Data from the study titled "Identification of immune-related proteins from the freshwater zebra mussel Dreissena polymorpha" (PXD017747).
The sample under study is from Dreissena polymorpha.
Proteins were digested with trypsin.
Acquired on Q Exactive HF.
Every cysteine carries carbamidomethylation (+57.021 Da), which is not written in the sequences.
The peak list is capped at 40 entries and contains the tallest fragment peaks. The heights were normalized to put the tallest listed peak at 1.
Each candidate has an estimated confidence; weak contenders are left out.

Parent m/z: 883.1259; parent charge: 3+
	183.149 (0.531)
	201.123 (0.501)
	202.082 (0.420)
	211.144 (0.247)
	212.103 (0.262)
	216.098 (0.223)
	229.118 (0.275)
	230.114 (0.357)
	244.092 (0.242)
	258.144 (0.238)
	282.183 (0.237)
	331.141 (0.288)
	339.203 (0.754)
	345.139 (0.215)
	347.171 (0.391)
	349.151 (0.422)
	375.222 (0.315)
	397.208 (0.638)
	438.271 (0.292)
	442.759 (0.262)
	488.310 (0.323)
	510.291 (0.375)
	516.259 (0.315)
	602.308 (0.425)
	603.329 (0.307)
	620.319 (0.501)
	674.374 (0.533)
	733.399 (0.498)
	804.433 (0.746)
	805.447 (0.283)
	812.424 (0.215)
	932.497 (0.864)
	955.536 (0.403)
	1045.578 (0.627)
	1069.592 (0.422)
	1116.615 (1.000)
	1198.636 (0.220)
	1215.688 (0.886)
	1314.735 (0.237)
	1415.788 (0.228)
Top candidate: AGTYPIQVSAFVTNENAPIADIVEK [0.90]
Modifications: none
Molecular formula: C119H187N29O39
Theoretical neutral mass: 2646.3541 Da
Error: +0.7 ppm
Share of listed intensity explained: 33%
Bonds covered: 7 of 24
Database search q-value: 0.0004
Observed mass: 2646.356 Da
Peak annotations: 212.103 (b3-H2O); 230.114 (b3); 258.144 (y2-H2O); 282.183 (int. API); 339.203 (int. PIQ); 345.139 (int. TNE); 375.222 (y3); 397.208 (int. PIAD); 438.271 (int. PIQV); 442.759 (y8++); 488.310 (y4); 510.291 (int. PIADI); 674.374 (y6); 1069.592 (y10); 1198.636 (y11)